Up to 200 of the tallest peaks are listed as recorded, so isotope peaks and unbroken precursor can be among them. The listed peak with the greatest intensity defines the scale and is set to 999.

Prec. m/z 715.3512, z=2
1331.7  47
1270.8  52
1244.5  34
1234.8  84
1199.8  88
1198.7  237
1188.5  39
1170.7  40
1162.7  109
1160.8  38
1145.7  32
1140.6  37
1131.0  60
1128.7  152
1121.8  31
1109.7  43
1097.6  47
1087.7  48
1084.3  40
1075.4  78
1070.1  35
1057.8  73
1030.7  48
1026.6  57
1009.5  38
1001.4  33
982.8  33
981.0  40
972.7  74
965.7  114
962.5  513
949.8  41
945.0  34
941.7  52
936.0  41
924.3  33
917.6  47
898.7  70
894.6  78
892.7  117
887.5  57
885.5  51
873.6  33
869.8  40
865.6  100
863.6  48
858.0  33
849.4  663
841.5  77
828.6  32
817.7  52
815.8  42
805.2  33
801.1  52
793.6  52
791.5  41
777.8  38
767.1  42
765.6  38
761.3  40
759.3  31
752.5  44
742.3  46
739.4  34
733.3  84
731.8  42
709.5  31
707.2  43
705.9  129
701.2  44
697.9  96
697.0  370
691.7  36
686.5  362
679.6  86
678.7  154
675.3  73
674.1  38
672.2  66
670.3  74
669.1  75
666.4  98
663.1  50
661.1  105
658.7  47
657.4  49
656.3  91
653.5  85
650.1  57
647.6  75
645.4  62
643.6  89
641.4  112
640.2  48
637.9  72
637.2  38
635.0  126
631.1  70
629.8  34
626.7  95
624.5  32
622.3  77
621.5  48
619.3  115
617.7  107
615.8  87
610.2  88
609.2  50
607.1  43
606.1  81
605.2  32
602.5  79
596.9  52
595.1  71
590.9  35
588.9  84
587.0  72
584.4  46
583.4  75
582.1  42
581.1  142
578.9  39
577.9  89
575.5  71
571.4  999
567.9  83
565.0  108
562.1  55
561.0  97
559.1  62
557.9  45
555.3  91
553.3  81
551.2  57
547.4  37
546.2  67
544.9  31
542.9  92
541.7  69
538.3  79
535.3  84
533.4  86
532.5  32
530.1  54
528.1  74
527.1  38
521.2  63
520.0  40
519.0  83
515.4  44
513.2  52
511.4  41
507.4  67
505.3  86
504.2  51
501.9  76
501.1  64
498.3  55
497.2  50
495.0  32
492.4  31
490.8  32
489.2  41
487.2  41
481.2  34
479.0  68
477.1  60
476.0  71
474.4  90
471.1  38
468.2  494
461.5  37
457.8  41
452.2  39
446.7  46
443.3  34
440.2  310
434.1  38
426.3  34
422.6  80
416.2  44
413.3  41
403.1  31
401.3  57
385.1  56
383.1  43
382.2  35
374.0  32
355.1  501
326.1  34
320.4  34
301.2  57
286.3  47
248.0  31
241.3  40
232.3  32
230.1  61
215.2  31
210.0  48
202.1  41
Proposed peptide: [Gln->pyro-Glu]-QENLLYDPEIGR - 0.99
Mods: cyclisation to pyroglutamate on the N-terminus; Elemental formula: C63H96N16O22; Precursor error: -0.5 ppm; Backbone bonds with an ion: 6 of 11; Precursor neutral mass: 1428.688 Da; Order not fixed by the main ion series: Q1-N3, E9-R12
Assigned peaks:
ion	m/z
y(2)-NH3	215.2
b(3)	355.1
a(4)	440.2
b(4)	468.2
y(4)	474.4
a(5) or y(5)-H2O	553.3
y(5)	571.4
y(6)	686.5
y(7)	849.4
y(8)	962.5

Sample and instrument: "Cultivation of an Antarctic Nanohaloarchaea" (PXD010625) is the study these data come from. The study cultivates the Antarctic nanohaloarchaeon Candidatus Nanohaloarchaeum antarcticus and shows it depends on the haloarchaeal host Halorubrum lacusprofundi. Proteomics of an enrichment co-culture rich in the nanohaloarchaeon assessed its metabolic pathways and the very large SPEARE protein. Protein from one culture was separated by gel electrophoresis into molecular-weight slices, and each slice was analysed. Sample conditions: run type: fraction series; organism: Candidatus Nanohaloarchaeum antarcticus with Halorubrum lacusprofundi (enrichment co-culture); material: cells (whole cell protein extract); extract: SDS-PAGE gel slice, in-gel trypsin digest; fraction: gel slice 175-315 kDa. The enzyme used for digestion was trypsin. Which instrument? Orbitrap Fusion Lumos. Expect fragment mass errors of up to 0.5 m/z.